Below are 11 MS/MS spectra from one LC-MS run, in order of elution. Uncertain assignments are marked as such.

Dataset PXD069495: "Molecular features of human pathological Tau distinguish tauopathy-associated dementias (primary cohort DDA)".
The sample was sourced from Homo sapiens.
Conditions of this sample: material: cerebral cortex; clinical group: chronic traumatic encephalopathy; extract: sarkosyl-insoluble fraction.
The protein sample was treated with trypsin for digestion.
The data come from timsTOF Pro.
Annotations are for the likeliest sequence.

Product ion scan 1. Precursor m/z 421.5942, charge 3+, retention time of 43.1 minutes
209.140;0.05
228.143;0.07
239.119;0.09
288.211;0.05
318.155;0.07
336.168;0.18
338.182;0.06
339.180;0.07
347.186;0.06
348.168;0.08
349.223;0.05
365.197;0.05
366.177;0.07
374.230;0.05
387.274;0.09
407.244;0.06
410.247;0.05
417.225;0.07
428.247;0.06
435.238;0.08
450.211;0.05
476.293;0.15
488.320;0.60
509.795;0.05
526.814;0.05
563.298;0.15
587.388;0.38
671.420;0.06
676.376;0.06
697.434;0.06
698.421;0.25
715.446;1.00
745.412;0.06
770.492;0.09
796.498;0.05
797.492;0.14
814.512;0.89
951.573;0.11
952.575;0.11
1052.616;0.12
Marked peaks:
387.27 y3
488.32 y4
587.39 y5
715.45 y6
814.51 y7
951.57 y8
476.29 y8++
1052.62 y9
526.81 y9++
676.38 b6
697.43 y6-H2O
698.42 y6-NH3
349.22 y6-H2O++
796.50 y7-H2O
797.49 y7-NH3
318.16 int. PTH-H2O
336.17 int. PTH
338.18 int. THV
435.24 int. PTHV
563.30 int. PTHVQ
952.58 y8 iso1
Ranked matches:
  LPTHVQVTVLR	almost certain
Mods: none
Matched intensity: 80%
Protein: Rab11 family-interacting protein 5 (RAB11FIP5, Q9BXF6)

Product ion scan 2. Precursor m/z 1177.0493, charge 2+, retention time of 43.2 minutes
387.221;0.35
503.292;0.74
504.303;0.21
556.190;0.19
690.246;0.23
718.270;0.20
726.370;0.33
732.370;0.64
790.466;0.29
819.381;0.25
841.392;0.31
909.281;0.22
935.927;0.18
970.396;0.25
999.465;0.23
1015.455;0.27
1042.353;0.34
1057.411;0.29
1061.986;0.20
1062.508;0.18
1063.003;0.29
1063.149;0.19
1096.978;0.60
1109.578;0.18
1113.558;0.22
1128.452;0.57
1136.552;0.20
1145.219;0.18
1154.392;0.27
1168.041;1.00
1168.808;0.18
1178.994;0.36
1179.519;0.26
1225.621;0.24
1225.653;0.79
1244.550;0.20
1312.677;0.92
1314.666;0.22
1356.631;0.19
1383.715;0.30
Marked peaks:
503.29 y4
732.37 y6
819.38 y7
970.40 y8
1057.41 y9
1128.45 y10
1061.99 y19++
387.22 b3
726.37 b6
841.39 b7
999.47 b9
1225.62 b11
1383.72 b13
1168.04 p-H2O++
Ranked matches:
  MVRPNQDGTLIASC(+47.98)SNDQTVR	highly likely
Mods: trioxidation on C14
Matched intensity: 43%
Protein: Platelet-activating factor acetylhydrolase IB subunit beta (PAFAH1B1, P43034)

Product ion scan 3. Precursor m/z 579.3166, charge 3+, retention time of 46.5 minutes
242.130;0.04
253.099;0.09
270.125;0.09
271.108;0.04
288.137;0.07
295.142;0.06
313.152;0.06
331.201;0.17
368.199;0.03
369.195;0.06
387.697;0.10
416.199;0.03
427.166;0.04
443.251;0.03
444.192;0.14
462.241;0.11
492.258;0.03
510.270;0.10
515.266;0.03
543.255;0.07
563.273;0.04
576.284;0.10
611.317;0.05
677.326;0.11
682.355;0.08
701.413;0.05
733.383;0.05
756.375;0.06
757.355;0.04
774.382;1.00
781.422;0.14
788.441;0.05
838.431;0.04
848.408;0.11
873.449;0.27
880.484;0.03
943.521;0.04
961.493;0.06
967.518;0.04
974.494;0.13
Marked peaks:
510.27 y4
611.32 y5
682.36 y6
781.42 y7
880.48 y8
967.52 y9
492.26 y4-H2O
838.43 b8-H2O
Ranked matches:
  IIEIN(+0.98)GQSVVATPHEK	more likely than not
  IIEINGQSVVATPHEK as its M+1 isotope	less likely

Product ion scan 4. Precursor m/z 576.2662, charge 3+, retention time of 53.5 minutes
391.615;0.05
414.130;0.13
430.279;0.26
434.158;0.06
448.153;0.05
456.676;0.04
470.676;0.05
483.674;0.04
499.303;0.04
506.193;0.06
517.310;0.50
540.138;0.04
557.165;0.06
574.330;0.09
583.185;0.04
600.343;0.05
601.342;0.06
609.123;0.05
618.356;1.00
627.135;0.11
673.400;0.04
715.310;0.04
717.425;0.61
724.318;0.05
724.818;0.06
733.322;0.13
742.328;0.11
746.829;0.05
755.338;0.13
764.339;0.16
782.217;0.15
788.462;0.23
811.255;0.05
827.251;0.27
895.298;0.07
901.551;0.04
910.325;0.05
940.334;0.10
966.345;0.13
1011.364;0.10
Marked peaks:
430.28 y4
517.31 y5
618.36 y6
717.43 y7
788.46 y8
901.55 y9
499.30 y5-H2O
600.34 y6-H2O
Ranked matches:
  TVEEAENIAVTSGVVR with an iron(III) ion in place of three protons (+52.911 Da); the site is not settled	about even

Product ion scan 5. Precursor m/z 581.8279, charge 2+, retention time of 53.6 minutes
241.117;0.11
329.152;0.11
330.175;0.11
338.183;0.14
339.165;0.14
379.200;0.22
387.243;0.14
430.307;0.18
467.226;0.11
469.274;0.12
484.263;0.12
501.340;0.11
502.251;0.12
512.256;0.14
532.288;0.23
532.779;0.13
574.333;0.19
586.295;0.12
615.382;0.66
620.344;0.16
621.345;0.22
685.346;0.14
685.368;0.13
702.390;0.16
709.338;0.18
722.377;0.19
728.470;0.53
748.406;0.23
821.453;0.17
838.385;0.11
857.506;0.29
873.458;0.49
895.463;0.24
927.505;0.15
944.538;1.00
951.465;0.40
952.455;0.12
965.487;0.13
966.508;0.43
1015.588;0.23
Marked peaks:
430.31 y4
501.34 y5
615.38 y6
728.47 y7
857.51 y8
944.54 y9
1015.59 y10
927.51 y9-NH3
Ranked matches:
  FASELNAGIIK	almost certain
Mods: none
Matched intensity: 35%
Protein: Leucine--tRNA ligase, cytoplasmic (LARS1, Q9P2J5)

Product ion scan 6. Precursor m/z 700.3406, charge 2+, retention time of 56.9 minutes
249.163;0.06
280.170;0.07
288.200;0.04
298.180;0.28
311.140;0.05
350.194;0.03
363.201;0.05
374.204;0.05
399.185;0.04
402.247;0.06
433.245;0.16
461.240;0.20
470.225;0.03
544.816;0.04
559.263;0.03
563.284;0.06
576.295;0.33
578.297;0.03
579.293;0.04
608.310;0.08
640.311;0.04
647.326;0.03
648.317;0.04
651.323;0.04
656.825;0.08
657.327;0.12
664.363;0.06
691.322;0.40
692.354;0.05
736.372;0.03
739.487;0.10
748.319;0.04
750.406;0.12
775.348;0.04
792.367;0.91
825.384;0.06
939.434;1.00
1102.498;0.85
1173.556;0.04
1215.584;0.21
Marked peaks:
288.20 y2
402.25 y3
576.30 y4
691.32 y5
792.37 y6
939.43 y7
470.23 y7++
1102.50 y8
1215.58 y9
656.83 y10++
298.18 b3
461.24 b4
608.31 b5
559.26 y4-NH3
775.35 y6-NH3
648.32 y10-NH3++
280.17 b3-H2O
433.25 a4
311.14 int. YF
657.33 y10++ iso1
Ranked matches:
  SPLYFTDC(+71.04)NLR	almost certain
Mods: propionamide on C8
Matched intensity: 83%
Protein: Alpha-mannosidase 2C1 (MAN2C1, Q9NTJ4)

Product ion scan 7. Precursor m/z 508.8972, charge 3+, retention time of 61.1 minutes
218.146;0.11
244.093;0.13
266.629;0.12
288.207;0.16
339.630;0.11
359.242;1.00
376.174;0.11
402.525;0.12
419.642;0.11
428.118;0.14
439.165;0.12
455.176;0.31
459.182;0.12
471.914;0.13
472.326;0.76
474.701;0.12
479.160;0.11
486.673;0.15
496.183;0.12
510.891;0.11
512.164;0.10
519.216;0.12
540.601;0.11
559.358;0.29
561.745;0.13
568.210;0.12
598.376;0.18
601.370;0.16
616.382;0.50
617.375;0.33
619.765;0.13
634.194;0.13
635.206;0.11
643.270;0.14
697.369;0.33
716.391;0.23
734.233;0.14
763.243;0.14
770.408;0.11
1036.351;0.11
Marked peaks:
288.21 y2
359.24 y3
472.33 y4
559.36 y5
616.38 y6
244.09 b2
598.38 y6-H2O
519.22 y9-H2O++
763.24 b6-H2O
1036.35 b9-NH3
Ranked matches:
  ENLLEEQGSIALR, carrying an iron(III) ion in place of three protons (+52.911 Da) at an undetermined site	highly likely
Protein: Spectrin alpha chain, non-erythrocytic 1 (SPTAN1, Q13813)

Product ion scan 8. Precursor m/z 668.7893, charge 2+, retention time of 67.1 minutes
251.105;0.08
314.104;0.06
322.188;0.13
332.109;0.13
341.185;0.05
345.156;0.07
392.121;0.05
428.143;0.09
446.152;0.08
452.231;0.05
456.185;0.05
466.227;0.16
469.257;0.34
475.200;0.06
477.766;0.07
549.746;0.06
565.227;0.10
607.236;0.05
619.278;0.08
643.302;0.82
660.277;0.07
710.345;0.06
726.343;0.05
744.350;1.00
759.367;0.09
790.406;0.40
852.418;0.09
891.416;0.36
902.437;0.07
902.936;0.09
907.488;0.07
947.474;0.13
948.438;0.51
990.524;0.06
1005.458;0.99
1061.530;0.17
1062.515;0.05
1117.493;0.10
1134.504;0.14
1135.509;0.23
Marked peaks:
322.19 y2
469.26 y3
643.30 y4
744.35 y5
891.42 y6
948.44 y7
1005.46 y8
1134.50 y9
332.11 b3
446.15 b5
452.23 y3-NH3
726.34 y5-H2O
428.14 b5-H2O
660.28 p-NH3++
Ranked matches:
  SDEGGFTC(+71.04)FFR	almost certain
Mods: propionamide on C8
Matched intensity: 65%
Protein: Myelin-oligodendrocyte glycoprotein (MOG, Q16653)

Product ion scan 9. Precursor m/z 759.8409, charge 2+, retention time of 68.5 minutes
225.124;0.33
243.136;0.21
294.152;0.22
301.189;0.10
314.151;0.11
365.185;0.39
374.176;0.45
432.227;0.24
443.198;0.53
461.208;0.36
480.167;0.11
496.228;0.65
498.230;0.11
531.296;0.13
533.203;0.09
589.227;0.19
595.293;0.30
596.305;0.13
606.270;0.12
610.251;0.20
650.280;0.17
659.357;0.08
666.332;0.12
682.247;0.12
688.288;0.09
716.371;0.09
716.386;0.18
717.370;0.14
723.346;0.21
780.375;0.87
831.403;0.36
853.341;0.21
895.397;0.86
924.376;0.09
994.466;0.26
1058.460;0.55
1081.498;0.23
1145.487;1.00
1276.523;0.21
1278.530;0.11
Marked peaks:
294.15 y2
365.19 y3
496.23 y4
595.29 y5
666.33 y6
723.35 y7
780.38 y8
853.34 b8
924.38 b9
301.19 y3-CH4SO
432.23 y4-CH4SO
531.30 y5-CH4SO
659.36 y7-CH4SO
716.37 y8-CH4SO
Ranked matches:
  (+43.01)-SIMSYNGGAVMAM(+15.99)K	more likely than not

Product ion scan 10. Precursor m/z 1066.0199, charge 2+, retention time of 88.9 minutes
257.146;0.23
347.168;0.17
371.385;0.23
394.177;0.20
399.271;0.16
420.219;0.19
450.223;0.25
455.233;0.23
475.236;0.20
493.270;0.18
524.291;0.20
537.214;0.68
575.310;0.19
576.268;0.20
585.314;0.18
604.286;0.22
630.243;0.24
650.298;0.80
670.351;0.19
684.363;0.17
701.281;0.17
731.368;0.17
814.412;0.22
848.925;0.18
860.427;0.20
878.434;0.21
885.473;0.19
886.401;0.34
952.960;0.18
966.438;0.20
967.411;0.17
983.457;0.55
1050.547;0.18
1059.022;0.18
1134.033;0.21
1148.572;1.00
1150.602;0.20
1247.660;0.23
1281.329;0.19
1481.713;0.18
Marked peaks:
1148.57 y10
1247.66 y11
537.21 b4
650.30 b5
983.46 b8
966.44 b8-NH3
Ranked matches:
  C(+71.04)SFQIYAVPWQGTMTLSK	about even

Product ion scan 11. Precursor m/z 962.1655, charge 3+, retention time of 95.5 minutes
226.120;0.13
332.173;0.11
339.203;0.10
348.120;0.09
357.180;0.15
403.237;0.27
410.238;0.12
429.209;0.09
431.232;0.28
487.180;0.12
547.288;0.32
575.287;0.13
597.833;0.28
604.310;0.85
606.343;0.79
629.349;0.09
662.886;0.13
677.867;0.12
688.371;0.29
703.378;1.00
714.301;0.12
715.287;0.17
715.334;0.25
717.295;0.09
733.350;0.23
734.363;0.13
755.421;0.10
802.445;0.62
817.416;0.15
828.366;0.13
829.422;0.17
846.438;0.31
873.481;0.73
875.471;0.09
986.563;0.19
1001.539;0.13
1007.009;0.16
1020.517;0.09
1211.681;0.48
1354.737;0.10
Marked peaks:
547.29 y6
604.31 y7
703.38 y8
802.45 y9
873.48 y10
986.56 y11
1211.68 y13
606.34 y13++
662.89 y14++
357.18 b3
575.29 b5
733.35 b7
846.44 b8
597.83 y13-NH3++
715.33 b7-H2O
829.42 b8-NH3
226.12 int. PQ
339.20 int. LPQ
Ranked matches:
  LQDAFSAIGQN(+0.98)ADLDLPQIAVVGGQSAGK	about even
  LQDAFSAIGQNADLDLPQIAVVGGQSAGK as its M+1 isotope	less likely
  LQDAFSAIGQ(+0.98)NADLDLPQIAVVGGQSAGK	less likely
Protein: Dynamin-1 (DNM1, Q05193)